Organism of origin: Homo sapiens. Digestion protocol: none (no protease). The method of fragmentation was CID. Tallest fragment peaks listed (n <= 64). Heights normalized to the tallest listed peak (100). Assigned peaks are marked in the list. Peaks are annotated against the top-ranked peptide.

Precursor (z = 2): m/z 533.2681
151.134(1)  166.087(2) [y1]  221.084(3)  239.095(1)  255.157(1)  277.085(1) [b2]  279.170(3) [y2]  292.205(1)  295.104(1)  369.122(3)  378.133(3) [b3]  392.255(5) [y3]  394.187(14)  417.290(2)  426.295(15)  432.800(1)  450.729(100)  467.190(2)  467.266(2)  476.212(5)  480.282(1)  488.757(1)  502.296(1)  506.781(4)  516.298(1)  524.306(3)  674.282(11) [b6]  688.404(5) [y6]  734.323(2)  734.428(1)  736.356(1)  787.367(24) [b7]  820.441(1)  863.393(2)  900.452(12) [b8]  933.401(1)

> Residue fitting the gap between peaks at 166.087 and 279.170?
The match is leucine or isoleucine (L/I): gap 113.083, residue mass 113.084.

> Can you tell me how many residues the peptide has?
The peptide is 9 residues long.

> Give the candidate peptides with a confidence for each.
M(+15.99)ETPAQLLF
Assignment confidence: 0.99

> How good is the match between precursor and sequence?
The theoretical value, m/z 533.2679, yields a relative error of +0.4 ppm.

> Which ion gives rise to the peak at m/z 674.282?
That's b6 at m/z 674.282, in other words the first 6 residues (METPAQ), charge 1+.

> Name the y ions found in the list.
y1, y2, y3 and y6.

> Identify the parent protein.
Immunoglobulin kappa variable 3D-20 (IGKV3D-20, A0A0C4DH25), residues 1 to 9; number of other genes with the same peptide: 1.